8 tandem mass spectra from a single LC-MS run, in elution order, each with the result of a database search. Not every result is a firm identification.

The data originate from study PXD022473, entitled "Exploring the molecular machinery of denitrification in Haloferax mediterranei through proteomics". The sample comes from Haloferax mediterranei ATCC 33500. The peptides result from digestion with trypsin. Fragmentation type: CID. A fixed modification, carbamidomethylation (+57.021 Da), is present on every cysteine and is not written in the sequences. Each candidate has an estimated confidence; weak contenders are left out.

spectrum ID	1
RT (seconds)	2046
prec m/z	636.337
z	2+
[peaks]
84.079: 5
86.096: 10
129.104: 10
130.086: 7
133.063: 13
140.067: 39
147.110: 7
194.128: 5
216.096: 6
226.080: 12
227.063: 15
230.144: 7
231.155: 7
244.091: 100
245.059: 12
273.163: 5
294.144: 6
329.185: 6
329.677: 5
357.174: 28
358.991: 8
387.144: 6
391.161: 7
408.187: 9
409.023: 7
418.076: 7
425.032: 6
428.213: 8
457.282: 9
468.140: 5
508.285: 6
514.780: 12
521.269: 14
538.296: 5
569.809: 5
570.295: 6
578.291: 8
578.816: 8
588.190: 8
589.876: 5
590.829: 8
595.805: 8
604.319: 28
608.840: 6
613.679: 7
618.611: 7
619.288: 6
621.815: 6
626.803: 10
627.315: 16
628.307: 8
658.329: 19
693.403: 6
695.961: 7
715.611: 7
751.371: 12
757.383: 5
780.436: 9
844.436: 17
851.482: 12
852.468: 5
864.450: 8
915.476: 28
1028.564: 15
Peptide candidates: unassigned

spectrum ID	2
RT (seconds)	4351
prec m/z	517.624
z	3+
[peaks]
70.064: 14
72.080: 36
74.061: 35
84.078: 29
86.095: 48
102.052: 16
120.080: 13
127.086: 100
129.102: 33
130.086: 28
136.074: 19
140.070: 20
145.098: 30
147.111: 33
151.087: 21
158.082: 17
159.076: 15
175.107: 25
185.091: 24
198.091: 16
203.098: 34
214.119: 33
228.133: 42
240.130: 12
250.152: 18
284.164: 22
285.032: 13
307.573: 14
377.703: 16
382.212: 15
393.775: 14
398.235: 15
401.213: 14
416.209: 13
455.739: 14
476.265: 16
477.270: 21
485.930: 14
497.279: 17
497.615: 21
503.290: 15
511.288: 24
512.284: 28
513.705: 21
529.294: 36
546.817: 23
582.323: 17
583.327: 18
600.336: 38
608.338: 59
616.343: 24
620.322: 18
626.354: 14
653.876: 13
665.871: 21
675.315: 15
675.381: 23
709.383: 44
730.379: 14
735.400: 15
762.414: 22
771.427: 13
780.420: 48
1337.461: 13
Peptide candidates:
1) TTVNLAK[Carbamyl]ATYNALK (confidence 0.90)
PTMs: carbamylation on K7; Molecular formula: C68H115N19O22; Residues the ladder does not order: V3-N4, Y10-L13
Ion assignments: {"y1": 147.11, "y1++": 74.06, "y5": 608.34, "y6": 709.38, "y7": 780.42, "y8++": 476.27, "b2": 203.10, "b4": 416.21, "b5": 529.29, "b6": 600.34, "b7": 771.43, "y1-H2O": 129.10, "y1-NH3": 130.09, "y7-H2O": 762.41, "y11-H2O++": 616.34, "y12-H2O++": 665.87, "b2-H2O": 185.09, "b3-H2O": 284.16, "b5-H2O": 511.29, "b6-H2O": 582.32, "b7-NH3++": 377.70, "a2": 175.11, "VN internal": 214.12, "NL internal": 228.13, "VNLA internal": 398.24, "imm V": 72.08, "imm L/I": 86.10, "imm Y": 136.07}

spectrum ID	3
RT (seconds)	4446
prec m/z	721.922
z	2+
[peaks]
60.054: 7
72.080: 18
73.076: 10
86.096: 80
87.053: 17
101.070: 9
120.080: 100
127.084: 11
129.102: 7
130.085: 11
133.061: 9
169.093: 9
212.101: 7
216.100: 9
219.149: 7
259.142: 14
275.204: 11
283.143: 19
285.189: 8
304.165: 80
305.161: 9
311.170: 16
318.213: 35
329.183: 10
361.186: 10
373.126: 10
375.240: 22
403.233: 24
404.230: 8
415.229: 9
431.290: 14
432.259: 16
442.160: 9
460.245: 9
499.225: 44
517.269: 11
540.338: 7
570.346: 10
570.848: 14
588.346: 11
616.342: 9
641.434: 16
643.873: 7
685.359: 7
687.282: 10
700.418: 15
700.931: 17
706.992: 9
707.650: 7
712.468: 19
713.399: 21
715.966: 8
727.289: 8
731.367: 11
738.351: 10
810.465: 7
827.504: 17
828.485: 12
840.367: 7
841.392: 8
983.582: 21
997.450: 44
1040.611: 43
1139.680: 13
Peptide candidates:
1) VGFVGGVDAPLIK[Carbamyl]K (confidence 0.90)
PTMs: carbamylation on K13; Molecular formula: C67H111N17O18; Residues the ladder does not order: V1-G2, P10-L11, K13-K14
Ion assignments: {"y2": 318.21, "y3": 431.29, "y5": 641.43, "y6": 712.47, "y7": 827.50, "y9": 983.58, "y10": 1040.61, "y11": 1139.68, "y11++": 570.35, "y12++": 643.87, "b3": 304.17, "b4": 403.23, "b6": 517.27, "b7": 616.34, "b8": 731.37, "y1-NH3": 130.09, "y7-NH3": 810.47, "a2": 129.10, "a4": 375.24, "a7": 588.35, "prec-NH3++": 713.40, "IK[Carbamyl] internal": 285.19, "GFVG internal": 361.19, "imm V": 72.08, "imm L/I": 86.10, "imm F": 120.08, "y11++ M+1": 570.85}

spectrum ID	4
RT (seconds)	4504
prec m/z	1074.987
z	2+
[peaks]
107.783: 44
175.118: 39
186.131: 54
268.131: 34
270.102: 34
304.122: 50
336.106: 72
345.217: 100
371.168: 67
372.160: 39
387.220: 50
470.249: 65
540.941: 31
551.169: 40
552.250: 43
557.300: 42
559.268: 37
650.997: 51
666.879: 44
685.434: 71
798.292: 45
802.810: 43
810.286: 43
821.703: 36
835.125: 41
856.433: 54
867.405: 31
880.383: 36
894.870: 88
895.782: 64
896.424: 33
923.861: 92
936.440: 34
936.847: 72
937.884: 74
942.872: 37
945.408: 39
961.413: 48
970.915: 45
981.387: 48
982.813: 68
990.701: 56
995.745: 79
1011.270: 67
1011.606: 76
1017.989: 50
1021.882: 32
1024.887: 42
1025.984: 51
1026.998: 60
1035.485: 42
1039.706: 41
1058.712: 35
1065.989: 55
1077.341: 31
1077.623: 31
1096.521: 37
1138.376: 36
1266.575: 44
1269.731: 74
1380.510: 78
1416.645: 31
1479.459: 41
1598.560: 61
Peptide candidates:
1) DYYSASEGNEEILVPDGLR with a sodium ion in place of a proton (+21.982 Da); the site is not settled (confidence 0.40)
Ion assignments: {"y1": 175.12, "y3": 345.22, "y5": 557.30, "b4": 551.17, "b10": 1138.38, "b12": 1380.51, "prec-H2O++": 1065.99}

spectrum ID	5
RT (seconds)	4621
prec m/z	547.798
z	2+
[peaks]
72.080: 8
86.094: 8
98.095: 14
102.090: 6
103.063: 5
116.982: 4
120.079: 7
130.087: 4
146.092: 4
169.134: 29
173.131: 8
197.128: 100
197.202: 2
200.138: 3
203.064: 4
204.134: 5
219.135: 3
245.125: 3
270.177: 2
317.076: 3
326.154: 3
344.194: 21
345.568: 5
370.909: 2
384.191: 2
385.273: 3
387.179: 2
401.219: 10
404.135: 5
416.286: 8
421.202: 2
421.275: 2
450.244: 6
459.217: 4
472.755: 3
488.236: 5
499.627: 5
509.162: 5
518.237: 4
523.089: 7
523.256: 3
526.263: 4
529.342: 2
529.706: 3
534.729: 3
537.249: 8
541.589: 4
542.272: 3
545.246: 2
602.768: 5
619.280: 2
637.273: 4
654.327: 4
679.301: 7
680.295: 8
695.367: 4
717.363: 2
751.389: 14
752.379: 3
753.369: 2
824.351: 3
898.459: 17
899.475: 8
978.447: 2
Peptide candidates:
1) [Delta:H(2)C(2)]-VAFGYDIVGK (confidence 0.85)
PTMs: an acetaldehyde adduct on the N-terminus; Residues the ladder does not order: V1-A2, Y5-D6, I7-V8, G9-K10
Ion assignments: {"y2": 204.13, "y4": 416.29, "y7": 751.39, "y8": 898.46, "b2": 197.13, "b3": 344.19, "b4": 401.22, "b6": 679.30, "y1-NH3": 130.09, "a1": 98.10, "a2": 169.13, "IVG internal": 270.18, "imm V": 72.08, "imm L/I": 86.09, "imm F": 120.08}

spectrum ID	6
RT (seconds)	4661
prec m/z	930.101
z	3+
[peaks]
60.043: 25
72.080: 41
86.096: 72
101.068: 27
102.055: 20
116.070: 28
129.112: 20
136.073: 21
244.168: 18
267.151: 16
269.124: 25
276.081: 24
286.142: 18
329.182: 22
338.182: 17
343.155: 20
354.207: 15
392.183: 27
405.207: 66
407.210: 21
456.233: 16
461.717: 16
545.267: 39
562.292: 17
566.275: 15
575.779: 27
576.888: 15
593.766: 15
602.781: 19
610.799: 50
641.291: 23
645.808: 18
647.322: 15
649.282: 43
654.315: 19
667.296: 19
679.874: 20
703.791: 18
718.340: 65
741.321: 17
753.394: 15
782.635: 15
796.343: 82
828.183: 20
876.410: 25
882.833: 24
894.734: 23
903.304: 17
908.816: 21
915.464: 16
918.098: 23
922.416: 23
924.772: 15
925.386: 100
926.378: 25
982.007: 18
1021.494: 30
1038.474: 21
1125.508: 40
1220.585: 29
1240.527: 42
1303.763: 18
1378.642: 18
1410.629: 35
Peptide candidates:
1) [Carbamyl]-YGKGLTGSDVQASAGLDSLEFDEETR (confidence 0.40)
2) YGK[Carbamyl]GLTGSDVQASAGLDSLEFDEETR (confidence 0.35)
Ion assignments, assuming the first: {"y3": 405.21, "y5": 649.28, "y6": 796.34, "y7": 925.39, "y8": 1038.47, "y9": 1125.51, "y10": 1240.53, "y12": 1410.63, "b5": 562.29, "b9": 922.42, "b9++": 461.72, "b10": 1021.49, "b12": 1220.59, "b12++": 610.80, "b13++": 654.32, "b14": 1378.64, "b15++": 718.34, "b5-NH3": 545.27, "b11-H2O++": 566.28, "b13-NH3++": 645.81, "GLTG internal": 329.18, "imm S": 60.04, "imm V": 72.08, "imm L/I": 86.10, "imm E": 102.06, "imm R": 129.11, "imm Y": 136.07}

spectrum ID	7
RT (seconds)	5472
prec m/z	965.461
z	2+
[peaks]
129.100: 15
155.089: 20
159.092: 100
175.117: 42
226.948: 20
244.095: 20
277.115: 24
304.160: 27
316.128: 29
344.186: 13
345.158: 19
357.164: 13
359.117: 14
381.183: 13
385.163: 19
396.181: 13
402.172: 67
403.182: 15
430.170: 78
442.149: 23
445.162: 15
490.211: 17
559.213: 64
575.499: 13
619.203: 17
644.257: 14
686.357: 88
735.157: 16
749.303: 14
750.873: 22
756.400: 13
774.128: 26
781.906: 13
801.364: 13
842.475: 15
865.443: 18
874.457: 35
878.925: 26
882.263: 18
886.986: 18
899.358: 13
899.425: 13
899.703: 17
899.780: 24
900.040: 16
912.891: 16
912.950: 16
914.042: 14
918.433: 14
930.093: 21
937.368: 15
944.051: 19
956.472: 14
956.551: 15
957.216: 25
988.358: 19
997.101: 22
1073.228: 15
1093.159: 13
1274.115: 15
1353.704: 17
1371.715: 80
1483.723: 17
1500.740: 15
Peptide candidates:
1) [Formyl]-GTGWEPTADITQEVLER (confidence 0.40)
Ion assignments: {"y1": 175.12, "y2": 304.16, "y7": 874.46, "y12": 1371.72, "y12++": 686.36, "y13": 1500.74, "y13++": 750.87, "b3": 244.10, "b4": 430.17, "b5": 559.21, "y6-NH3": 756.40, "y12-H2O": 1353.70, "y13-NH3": 1483.72, "prec-H2O++": 956.47, "WE internal": 316.13, "imm W": 159.09}

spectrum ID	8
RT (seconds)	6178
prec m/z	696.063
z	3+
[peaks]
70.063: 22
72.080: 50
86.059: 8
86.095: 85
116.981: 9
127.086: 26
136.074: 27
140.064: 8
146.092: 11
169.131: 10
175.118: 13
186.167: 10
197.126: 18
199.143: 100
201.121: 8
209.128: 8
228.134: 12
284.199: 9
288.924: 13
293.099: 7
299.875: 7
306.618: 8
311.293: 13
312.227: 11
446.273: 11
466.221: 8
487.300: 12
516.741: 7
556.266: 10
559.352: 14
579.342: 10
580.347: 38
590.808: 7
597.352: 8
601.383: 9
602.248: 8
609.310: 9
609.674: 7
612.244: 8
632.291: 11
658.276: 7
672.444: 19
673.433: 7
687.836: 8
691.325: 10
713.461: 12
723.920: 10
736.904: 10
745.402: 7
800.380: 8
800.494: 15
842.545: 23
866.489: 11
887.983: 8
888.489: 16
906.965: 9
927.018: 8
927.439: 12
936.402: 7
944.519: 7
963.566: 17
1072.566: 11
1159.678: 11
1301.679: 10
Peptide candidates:
1) VVIPSTPYDTK[Carbamyl]GLLISAIR (confidence 0.80)
Ion assignments: {"y1": 175.12, "y4": 446.27, "y5": 559.35, "y6": 672.44, "y8": 842.55, "y16++": 887.98, "y17++": 944.52, "b2": 199.14, "b3": 312.23, "b6": 597.35, "b12": 1301.68, "y13-NH3++": 736.90, "b6-H2O": 579.34, "IS internal": 201.12, "imm P": 70.06, "imm V": 72.08, "imm L/I": 86.10, "imm Y": 136.07, "y16++ M+1": 888.49}